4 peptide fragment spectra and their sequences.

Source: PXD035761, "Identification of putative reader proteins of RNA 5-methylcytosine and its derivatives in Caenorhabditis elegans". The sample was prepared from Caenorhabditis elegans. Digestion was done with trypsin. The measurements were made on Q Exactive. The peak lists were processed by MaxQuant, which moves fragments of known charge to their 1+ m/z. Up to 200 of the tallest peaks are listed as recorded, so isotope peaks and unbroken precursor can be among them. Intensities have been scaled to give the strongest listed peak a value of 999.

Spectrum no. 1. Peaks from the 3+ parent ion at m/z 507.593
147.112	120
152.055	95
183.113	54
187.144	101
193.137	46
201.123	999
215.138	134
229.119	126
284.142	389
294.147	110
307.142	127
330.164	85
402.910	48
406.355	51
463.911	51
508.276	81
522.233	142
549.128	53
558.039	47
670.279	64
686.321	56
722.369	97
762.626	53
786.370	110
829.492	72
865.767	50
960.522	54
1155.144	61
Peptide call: TLDILSNELSQC[Carbamidomethyl]K, fairly high
From protein: Nuclear anchorage protein 1 (anc-1, Q9N4M4) | Measured neutral mass: 1519.757 Da | Order not fixed by the main ion series: T1-L2, I4-L9, S10-Q11
What each peak is:
- y1, 147.112
- a2, 187.144
- b2, 215.138
- y2, 307.142
- b3, 330.164
- y4, 522.233

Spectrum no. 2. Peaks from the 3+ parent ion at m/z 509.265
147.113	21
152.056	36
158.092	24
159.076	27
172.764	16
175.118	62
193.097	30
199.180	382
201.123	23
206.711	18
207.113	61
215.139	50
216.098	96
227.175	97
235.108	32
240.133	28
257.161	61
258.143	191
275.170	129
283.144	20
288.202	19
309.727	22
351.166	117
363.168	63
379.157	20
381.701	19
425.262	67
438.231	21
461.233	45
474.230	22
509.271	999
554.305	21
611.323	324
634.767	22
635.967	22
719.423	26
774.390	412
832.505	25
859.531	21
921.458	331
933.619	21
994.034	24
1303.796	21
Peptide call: LLTGGYFYGEHLR, high
From protein: Probable 4-aminobutyrate aminotransferase, mitochondrial (gta-1, Q21217) | Measured neutral mass: 1524.773 Da | Order not fixed by the main ion series: T3-Y6
What each peak is:
- y1-17, 158.092
- internal TG, 159.076
- y1, 175.118
- a2, 199.180
- internal LT, 215.139
- internal TGG, 216.098
- b2, 227.175
- y2, 288.202
- y3, 425.262
- y7^2, 461.233
- y4, 554.305
- y5, 611.323
- y6, 774.390
- y7, 921.458

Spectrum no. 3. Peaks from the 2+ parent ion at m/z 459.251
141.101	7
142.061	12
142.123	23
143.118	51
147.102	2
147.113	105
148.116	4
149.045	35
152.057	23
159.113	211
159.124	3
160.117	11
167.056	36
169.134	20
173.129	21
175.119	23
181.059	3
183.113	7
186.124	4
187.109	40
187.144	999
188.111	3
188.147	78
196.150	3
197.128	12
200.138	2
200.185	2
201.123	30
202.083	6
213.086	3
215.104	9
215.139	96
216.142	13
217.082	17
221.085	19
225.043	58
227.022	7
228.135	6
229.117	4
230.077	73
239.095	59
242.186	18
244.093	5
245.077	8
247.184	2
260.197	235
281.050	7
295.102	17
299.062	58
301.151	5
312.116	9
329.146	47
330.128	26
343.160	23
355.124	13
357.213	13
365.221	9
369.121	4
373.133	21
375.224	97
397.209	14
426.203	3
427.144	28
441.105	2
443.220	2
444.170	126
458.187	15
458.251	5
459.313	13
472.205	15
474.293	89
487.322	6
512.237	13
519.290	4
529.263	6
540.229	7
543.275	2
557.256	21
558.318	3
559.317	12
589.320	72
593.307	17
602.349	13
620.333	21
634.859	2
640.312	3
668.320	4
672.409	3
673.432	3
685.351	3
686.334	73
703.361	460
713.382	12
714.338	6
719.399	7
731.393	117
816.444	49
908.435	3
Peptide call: TLNDVDLK, high
From protein: Bms1-type G domain-containing protein (CELE_Y61A9LA.10, Q9N306) | Measured neutral mass: 916.487 Da | Order not fixed by the main ion series: none
What each peak is:
- y1, 147.113
- y1+i, 148.116
- internal DV-28, 187.109
- a2, 187.144
- internal DV-28+i, 188.111
- a2+i, 188.147
- b2-18, 197.128
- internal LN-28, 200.138
- internal DL-28, 201.123
- internal ND-28, 202.083
- internal DV, 215.104
- b2, 215.139
- b2+i, 216.142
- internal LN, 228.135
- internal DL, 229.117
- internal ND, 230.077
- y2-18, 242.186
- y2, 260.197
- internal NDV, 329.146
- internal DVD, 330.128
- internal LND, 343.160
- y3-18, 357.213
- y3, 375.224
- internal NDVD, 444.170
- y4, 474.293
- b5, 543.275
- y5, 589.320
- y6-18, 685.351
- y6-17, 686.334
- y6, 703.361
- y7, 816.444

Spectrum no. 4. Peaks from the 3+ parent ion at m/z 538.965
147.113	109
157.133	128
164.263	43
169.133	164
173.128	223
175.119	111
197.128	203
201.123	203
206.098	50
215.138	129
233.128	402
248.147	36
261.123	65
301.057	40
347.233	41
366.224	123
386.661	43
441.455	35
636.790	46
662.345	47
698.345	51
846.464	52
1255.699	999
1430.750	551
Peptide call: VPYPVNVDIRDTVK, fairly high
From protein: GPN-loop GTPase 1 (gop-2, P46577) | Measured neutral mass: 1613.873 Da | Order not fixed by the main ion series: V1-P2, P4-V7, I9-V13
What each peak is:
- y1, 147.113
- a2, 169.133
- internal TV-28, 173.128
- b2, 197.128
- internal TV, 201.123
- internal PY-28, 233.128
- internal PY, 261.123
- y6^2, 366.224
- y7, 846.464
- y11, 1255.699